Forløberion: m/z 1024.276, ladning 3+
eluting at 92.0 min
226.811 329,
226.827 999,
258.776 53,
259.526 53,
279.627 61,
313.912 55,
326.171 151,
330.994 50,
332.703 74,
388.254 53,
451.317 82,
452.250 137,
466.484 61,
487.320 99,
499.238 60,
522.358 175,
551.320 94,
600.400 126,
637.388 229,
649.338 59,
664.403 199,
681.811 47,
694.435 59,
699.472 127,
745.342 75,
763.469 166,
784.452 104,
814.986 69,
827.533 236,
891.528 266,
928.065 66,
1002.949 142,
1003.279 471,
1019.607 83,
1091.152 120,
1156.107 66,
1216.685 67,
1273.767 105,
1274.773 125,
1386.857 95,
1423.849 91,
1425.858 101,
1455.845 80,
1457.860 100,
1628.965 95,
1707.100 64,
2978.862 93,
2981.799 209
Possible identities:
1) [TMTpro]-M[Oxidation]VIVQPLDLLNQIGK[TMTpro]FDAK[TMTpro] | very strong
Modified residues: a TMTpro tag on the N-terminus, oxidation on M1, a TMTpro tag on K15 and a TMTpro tag on K19
Chemical formula: C122[13C]21H239N27[15N]6O37S
Calculated monoisotopic mass: 3069.8082 Da
Bond coverage: 13 of 18
Residues the ladder does not order: P6-D8, N11-Q12, G14-K15
Peaks accounted for:
451.317: y1
522.358: y2
637.388: y3
784.452: y4
1273.767: y6
1386.857: y7
1628.965: y9
814.986: y9²⁺
928.065: y11²⁺
452.250: b1
551.320: b2
664.403: b3
763.469: b4
891.528: b5
1216.685: b8
487.320: b2-CH4SO
600.400: b3-CH4SO
699.472: b4-CH4SO
827.533: b5-CH4SO
1002.949: precursor-CH4SO³⁺
326.171: int. PLD
1003.279: precursor-CH4SO³⁺ M+1
1274.773: y6 M+1

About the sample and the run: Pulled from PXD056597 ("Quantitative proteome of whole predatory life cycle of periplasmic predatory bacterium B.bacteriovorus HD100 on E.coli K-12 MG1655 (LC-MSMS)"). Source organism: Bdellovibrio bacteriovorus HD100. Sample conditions: strain: HD100 and K-12 MG1655; material: cell pellet; genotype: wild type; medium: Ca/HEPES buffer. Cleaved with trypsin. Acquisition instrument: Orbitrap Fusion Lumos.